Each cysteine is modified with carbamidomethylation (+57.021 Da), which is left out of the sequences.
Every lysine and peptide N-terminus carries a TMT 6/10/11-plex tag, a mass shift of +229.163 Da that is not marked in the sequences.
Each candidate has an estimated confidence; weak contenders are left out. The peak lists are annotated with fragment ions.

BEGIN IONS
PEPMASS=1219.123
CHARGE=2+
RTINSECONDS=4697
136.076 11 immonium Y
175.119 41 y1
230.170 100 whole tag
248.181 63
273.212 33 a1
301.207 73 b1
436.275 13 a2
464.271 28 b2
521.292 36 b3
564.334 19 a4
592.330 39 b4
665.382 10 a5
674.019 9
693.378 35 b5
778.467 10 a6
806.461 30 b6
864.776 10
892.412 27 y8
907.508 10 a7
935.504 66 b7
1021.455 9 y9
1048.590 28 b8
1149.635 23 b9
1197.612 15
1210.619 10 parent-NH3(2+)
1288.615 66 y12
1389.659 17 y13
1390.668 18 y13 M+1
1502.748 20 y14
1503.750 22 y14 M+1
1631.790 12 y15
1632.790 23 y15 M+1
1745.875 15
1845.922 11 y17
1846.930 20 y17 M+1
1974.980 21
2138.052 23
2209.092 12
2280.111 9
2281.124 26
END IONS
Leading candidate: AYGATLELTPGIEGMAGCIQR, probability 0.99
Elemental formula: C102[13C]4H174N27[15N]O33S2 | Monoisotopic mass: 2436.2344 Da | Explained intensity: 81% | Cleavages seen: 12 of 20 | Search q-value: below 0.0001 | From protein: Cysteine synthase (Synpcc7942_1466, Q31N73) | Location: 125-145 | Taxon: Synechococcus elongatus | Observed mass: 2436.231 Da | Order not fixed by the main ion series: P10-I12, G14-Q20

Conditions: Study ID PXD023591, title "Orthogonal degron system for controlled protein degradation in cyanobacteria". This sample is of Synechococcus elongatus PCC 7942 = FACHB-805 origin. Sample details: strain: PCC 7942; method: TMT labelling, nanoLC-MS/MS Q Exactive HF-X, HCD DDA; mixed conditions: uninduced, 2 h induced, 4 h induced degron system (3 replicates each). The protease here was trypsin.